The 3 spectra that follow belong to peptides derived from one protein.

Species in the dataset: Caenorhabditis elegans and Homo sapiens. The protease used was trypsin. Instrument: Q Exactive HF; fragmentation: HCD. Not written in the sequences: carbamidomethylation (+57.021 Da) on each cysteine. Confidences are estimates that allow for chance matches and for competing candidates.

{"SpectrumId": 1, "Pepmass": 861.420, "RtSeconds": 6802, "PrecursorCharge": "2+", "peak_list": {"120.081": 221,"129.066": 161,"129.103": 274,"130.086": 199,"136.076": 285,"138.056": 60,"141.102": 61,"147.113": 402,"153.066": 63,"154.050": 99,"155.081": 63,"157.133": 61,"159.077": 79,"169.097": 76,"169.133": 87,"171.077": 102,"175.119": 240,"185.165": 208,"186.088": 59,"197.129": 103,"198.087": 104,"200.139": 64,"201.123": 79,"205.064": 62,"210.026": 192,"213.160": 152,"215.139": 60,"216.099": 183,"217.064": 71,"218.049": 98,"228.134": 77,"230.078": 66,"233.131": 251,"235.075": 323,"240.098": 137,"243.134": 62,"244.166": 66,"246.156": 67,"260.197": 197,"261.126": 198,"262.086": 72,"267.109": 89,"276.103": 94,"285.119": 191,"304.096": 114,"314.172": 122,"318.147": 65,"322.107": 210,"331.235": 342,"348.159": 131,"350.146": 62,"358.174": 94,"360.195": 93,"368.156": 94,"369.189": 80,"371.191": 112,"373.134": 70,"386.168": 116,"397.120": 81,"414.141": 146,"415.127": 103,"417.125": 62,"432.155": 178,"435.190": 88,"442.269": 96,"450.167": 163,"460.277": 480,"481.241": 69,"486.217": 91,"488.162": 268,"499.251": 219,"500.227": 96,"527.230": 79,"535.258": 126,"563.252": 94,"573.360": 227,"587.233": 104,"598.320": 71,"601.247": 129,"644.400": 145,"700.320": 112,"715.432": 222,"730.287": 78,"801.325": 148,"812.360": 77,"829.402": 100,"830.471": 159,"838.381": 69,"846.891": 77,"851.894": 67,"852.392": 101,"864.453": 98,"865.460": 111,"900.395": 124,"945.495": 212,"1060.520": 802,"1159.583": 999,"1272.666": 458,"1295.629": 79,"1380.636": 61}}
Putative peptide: GASSM[Oxidation]IVDDDAAIEALK (99%)
Assignments: b2 129.066, y1-H2O 129.103, y1-NH3 130.086, y1 147.113, int. AS 159.077, int. IV-CO 185.165, b3-H2O 198.087, int. IV 213.160, int. IE-CO 215.139, b3 216.099, int. SM[Oxidation]-H2O 217.064, int. M[Oxidation]I-CO 233.131, int. SM[Oxidation] 235.075, int. IE 243.134, y2 260.197, int. M[Oxidation]I 261.126, b4-H2O 285.119, int. SSM[Oxidation]-H2O 304.096, int. AIE 314.172, int. SSM[Oxidation] 322.107, y3 331.235, int. SM[Oxidation]I 348.159, int. M[Oxidation]IV 360.195, int. DAAI 371.191, int. DDAA 373.134, b5-CH4SO 386.168, int. DDDA 417.125, b5-H2O 432.155, int. SSM[Oxidation]I 435.190, y4-H2O 442.269, b5 450.167, y4 460.277, b6-CH4SO 499.251, a6 535.258, b6 563.252, y5 573.360, b7-CH4SO 598.320, y6 644.400, y7 715.432, y8 830.471, y9 945.495, y10 1060.520, y11 1159.583, y12 1272.666

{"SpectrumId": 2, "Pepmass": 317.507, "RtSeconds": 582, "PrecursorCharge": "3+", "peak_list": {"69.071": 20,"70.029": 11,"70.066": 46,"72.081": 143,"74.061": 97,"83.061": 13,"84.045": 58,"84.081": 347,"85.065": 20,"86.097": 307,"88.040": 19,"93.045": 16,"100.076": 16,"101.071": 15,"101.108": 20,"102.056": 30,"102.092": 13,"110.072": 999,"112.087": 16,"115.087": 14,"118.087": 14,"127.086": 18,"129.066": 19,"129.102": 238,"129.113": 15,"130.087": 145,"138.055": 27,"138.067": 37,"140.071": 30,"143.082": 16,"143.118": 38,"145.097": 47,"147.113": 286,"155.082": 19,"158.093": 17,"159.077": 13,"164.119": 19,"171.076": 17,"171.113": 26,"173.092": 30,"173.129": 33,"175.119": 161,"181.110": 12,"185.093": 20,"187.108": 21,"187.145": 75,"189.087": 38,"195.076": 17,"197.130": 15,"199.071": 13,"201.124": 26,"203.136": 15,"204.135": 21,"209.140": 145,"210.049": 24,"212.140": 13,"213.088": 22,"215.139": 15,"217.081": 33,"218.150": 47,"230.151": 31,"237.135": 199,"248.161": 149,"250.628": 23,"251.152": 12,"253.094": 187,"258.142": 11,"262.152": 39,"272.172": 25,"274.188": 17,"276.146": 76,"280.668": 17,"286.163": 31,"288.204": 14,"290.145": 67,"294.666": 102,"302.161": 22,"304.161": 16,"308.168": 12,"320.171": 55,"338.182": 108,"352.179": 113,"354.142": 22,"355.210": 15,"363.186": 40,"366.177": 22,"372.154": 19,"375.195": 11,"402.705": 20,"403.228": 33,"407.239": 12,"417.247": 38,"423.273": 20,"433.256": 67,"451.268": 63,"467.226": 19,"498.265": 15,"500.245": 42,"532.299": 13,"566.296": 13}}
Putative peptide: HVTIHDTK (99%)
Assignments: V immonium 72.081, y1(2+) 74.061, K-NH3 immonium 84.081, L/I immonium 86.097, D immonium 88.040, K immonium 101.108, H immonium 110.072, y1-H2O 129.102, y1-NH3 130.087, y1 147.113, y3-H2O(2+) 173.092, int. VT-CO 173.129, int. TI-CO 187.145, int. DT-CO 189.087, int. TI-H2O 197.130, int. DT-H2O 199.071, int. VT 201.124, a2 209.140, int. TI 215.139, int. DT 217.081, y2-H2O 230.151, b2 237.135, y2 248.161, y4(2+) 250.628, int. IH 251.152, int. HD 253.094, b5(2+) 294.666, b3-H2O 320.171, b3 338.182, b6(2+) 352.179, int. HDT 354.142, y3 363.186, int. IHD 366.177, b7(2+) 402.705, a4 423.273, b4-H2O 433.256, b4 451.268, int. TIHD 467.226, y4 500.245

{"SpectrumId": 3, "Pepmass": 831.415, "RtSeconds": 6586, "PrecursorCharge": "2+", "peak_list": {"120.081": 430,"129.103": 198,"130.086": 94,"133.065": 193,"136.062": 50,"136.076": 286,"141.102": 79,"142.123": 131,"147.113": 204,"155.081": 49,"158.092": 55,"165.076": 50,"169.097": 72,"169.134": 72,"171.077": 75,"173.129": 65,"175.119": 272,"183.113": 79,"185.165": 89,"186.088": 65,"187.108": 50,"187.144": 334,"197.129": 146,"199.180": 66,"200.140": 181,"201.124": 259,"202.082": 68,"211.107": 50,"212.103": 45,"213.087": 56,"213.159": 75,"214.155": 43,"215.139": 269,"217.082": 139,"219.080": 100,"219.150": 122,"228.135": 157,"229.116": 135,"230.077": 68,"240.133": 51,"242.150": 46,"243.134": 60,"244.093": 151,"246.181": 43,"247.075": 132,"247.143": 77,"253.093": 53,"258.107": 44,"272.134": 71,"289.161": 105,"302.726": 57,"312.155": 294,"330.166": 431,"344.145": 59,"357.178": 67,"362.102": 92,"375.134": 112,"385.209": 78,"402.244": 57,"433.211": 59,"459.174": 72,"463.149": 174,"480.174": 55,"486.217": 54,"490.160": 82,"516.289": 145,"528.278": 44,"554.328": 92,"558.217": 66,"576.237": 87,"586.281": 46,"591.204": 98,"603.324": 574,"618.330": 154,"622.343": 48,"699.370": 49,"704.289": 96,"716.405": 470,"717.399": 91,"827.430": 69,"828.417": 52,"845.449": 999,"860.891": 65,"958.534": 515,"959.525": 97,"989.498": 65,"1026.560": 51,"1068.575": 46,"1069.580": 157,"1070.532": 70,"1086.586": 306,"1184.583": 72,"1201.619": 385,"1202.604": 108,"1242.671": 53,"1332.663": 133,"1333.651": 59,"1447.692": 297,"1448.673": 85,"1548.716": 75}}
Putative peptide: ITDMDQIEISNLNR (99%)
Assignments: y1-NH3 158.092, int. IS-CO 173.129, y1 175.119, int. IS-H2O 183.113, a2 187.144, b2-H2O 197.129, int. NL-CO 200.140, int. IS 201.124, int. SN 202.082, int. QI-CO 214.155, b2 215.139, int. TD 217.082, int. DM-CO 219.080, int. NL 228.135, int. QI 242.150, int. IE 243.134, int. DQ 244.093, int. DM 247.075, y2-NH3 272.134, y2 289.161, b3-H2O 312.155, b3 330.166, int. DQI 357.178, int. DMD 362.102, int. MDQ 375.134, y3 402.244, int. TDMD 463.149, int. DQIE 486.217, int. DMDQ 490.160, y4 516.289, b5-H2O 558.217, b5 576.237, y5 603.324, y6-NH3 699.370, b6 704.289, y6 716.405, y7-H2O 827.430, y7-NH3 828.417, y7 845.449, y8 958.534, y9-H2O 1068.575, y9-NH3 1069.580, y9 1086.586, y10-NH3 1184.583, y10 1201.619, y11 1332.663, y12 1447.692, y13 1548.716

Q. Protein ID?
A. E1 ubiquitin-activating enzyme (uba-1, Q27481, Caenorhabditis elegans).

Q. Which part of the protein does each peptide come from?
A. HVTIHDTK (151-158), ITDMDQIEISNLNR (551-564), GASSMIVDDDAAIEALK (871-887).

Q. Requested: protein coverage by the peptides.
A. 39 of 1113 amino acid residues (4%).